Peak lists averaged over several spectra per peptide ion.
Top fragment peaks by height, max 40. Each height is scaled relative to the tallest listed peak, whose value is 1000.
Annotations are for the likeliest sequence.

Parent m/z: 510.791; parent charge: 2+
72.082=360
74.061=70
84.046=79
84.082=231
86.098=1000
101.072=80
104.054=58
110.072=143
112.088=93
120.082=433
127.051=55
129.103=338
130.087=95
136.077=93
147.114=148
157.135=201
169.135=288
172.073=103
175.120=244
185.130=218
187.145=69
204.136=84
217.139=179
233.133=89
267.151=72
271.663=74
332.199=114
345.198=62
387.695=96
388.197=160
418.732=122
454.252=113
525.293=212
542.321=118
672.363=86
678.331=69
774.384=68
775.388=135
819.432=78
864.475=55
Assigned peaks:
m/z 175.120: y1+
m/z 542.321: y4+
m/z 271.663: y4++
m/z 345.198: y5++
m/z 418.732: y6++
m/z 454.252: y7++
m/z 185.130: b2+
m/z 332.199: b3+
m/z 525.293: y4-NH3+
m/z 819.432: y6-NH3+
m/z 157.135: a2+
m/z 86.098: immonium L/I
m/z 112.088: immonium R-NH3
m/z 120.082: immonium F
ID: LAFFPNRR, probability 99%
Monoisotopic mass: 1019.5665 Da
Bond coverage: 5 of 7
Source protein: C4-dicarboxylic acid transporter DauA (dauA, P0AFR2)
Location: 546-553
Stretches of unproven order: P5-R7

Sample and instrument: The biological source of the sample is Escherichia coli. Fragmentation technique: HCD.